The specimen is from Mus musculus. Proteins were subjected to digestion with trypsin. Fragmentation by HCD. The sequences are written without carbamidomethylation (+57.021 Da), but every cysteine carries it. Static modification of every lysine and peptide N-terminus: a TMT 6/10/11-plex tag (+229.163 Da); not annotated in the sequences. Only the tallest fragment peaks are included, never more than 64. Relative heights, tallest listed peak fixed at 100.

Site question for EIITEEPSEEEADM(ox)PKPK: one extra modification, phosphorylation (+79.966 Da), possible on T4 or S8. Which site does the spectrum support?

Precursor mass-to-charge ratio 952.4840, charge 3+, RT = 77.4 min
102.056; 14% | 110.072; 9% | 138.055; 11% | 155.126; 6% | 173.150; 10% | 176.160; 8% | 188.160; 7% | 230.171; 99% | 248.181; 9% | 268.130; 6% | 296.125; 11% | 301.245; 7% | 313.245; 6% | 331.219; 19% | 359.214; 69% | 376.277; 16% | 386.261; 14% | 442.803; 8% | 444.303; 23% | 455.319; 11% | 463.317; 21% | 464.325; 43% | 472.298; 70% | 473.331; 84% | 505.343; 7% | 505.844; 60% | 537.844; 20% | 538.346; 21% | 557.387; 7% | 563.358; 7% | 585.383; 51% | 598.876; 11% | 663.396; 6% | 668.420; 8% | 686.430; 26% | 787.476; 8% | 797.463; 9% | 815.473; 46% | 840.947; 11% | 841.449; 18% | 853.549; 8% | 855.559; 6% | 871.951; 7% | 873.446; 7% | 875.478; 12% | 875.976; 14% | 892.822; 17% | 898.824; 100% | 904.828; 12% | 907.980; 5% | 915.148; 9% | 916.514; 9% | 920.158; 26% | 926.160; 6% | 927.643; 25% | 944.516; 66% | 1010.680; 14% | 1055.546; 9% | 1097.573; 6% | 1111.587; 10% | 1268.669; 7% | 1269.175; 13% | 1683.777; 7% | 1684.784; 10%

For b4 at 686.430, b5 at 815.473 and b6 at 944.516, S8 gives a match and placement on T4 gives none. The peptide is EIITEEPS(ph)EEEADM(ox)PKPK; the site is S8.

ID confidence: very high
Labelled peaks:
230.171 whole tag
473.331 y2
472.298 b2
359.214 b1
944.516 b6
505.844 y5-CH4SO++
585.383 b3
815.473 b5
464.325 y4++
686.430 b4
927.643 y4
444.303 a2
538.346 y5++ isotope
537.844 y5++
331.219 a1
376.277 y1
1010.680 y5-CH4SO
102.056 E immonium
455.319 y2-H2O
1684.784 b13-H3PO4 isotope
797.463 b5-H2O
668.420 b4-H2O
787.476 a5
1683.777 b13-H3PO4
557.387 a3